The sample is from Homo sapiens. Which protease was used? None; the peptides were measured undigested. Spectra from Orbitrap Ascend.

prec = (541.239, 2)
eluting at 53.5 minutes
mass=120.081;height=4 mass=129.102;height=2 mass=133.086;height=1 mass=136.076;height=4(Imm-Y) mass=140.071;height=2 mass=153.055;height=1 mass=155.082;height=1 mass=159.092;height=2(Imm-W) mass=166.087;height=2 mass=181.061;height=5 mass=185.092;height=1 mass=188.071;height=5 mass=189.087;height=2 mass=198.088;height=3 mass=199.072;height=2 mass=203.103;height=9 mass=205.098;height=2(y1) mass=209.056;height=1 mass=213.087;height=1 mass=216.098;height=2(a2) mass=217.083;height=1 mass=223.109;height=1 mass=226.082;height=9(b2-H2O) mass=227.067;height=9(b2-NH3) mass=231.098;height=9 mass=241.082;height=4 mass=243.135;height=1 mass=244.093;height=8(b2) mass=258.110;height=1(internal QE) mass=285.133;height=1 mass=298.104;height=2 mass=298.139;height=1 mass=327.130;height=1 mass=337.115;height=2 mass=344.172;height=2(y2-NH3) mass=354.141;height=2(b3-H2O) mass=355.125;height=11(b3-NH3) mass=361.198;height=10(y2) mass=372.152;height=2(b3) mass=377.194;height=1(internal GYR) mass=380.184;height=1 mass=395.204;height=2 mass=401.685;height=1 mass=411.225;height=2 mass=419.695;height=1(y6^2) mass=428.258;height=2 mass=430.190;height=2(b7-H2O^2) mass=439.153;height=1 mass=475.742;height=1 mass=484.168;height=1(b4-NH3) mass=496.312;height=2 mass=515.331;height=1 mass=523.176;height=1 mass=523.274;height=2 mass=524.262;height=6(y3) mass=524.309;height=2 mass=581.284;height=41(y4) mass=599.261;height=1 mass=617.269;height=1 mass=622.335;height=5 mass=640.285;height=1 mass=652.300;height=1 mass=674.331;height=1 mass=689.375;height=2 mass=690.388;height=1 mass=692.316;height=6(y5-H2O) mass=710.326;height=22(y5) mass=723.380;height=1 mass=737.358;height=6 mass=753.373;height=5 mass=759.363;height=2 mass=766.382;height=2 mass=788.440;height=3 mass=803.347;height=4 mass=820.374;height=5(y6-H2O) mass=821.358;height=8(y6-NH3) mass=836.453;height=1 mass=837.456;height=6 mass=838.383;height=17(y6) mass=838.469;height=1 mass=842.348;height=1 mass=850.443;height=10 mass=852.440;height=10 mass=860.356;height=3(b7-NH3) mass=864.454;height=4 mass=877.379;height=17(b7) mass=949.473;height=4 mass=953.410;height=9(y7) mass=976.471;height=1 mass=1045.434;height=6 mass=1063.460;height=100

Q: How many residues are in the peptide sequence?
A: 8 residues in total.

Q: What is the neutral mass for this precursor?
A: Computed: 1080.463 Da. Method: (m/z − 1.00728) × 2.

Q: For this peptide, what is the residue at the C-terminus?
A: Tryptophan, i.e. W.

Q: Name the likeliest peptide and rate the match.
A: QDQEGYRW (confident)

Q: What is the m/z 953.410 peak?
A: You are looking at y7 at m/z 953.410, which corresponds to the last 7 residues (DQEGYRW), charge 1+.

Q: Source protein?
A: LLGL scribble cell polarity complex component 2 (LLGL2, Q6P1M3), residues 551 to 558.

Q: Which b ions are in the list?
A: b2, b3 and b7.